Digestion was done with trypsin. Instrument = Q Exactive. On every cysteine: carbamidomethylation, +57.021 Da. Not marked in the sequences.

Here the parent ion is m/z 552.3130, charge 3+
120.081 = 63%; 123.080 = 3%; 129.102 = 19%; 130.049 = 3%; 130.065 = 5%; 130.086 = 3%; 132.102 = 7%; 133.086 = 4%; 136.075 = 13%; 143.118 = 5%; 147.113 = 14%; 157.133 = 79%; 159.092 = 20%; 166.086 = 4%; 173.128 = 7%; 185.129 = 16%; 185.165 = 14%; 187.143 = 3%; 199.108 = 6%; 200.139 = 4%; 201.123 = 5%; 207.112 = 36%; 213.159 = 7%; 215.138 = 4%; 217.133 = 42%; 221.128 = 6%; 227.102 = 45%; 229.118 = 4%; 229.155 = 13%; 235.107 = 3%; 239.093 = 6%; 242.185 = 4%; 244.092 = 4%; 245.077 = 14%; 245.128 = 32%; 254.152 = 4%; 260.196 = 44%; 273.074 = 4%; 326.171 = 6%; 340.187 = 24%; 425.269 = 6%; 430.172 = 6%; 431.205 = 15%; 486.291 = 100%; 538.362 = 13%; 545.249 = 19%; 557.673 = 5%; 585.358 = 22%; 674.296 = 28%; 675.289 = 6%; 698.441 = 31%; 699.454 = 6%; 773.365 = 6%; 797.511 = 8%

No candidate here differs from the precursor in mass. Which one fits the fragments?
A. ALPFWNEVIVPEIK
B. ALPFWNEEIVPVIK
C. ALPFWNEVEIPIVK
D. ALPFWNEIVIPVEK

Best fit: A

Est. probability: 99%
What each peak is: 120.081 -> imm(F), 129.102 -> y1-H2O, 130.086 -> y1-NH3, 147.113 -> y1, 157.133 -> a2, 159.092 -> imm(W), 185.129 -> b2, 185.165 -> int. VI-CO, 199.108 -> int. PE-CO, 201.123 -> int. EV-CO, 213.159 -> int. VI, 217.133 -> int. PF-CO, 227.102 -> int. PE, 229.118 -> int. EV, 242.185 -> y2-H2O, 244.092 -> int. NE, 245.128 -> int. PF, 260.196 -> y2, 326.171 -> int. VPE, 340.187 -> int. PEI, 430.172 -> int. WNE, 431.205 -> int. PFW, 486.291 -> y4, 545.249 -> int. PFWN, 585.358 -> y5, 674.296 -> int. PFWNE, 698.441 -> y6, 773.365 -> int. PFWNEV, 797.511 -> y7